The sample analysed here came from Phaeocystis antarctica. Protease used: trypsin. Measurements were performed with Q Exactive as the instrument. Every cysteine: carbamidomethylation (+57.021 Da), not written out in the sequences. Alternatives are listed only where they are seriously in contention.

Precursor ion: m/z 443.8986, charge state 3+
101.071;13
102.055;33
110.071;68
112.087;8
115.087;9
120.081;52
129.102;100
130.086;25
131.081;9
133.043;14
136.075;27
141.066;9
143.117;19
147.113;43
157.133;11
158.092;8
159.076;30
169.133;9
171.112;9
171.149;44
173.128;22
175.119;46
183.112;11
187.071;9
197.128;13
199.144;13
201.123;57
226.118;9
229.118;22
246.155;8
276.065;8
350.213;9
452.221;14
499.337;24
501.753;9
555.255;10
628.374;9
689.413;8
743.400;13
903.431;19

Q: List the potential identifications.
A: VEVVCDEPVKR
Confidence: 99%
Alternative assignments: none found

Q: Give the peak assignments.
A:
102.055  imm E
112.087  imm R-NH3
133.043  imm C(cam)
158.092  y1-NH3
175.119  y1
201.123  a2
229.118  b2
452.221  y7++
499.337  y4
501.753  y8++
628.374  y5
743.400  y6
903.431  y7

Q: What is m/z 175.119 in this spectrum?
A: The identity of the m/z 175.119 peak is y1: the last residue (R), charge 1+.

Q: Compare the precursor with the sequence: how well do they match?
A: The computed m/z is 443.8992; the error is therefore -1.4 ppm.

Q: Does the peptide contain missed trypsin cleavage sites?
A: 1, located after K10.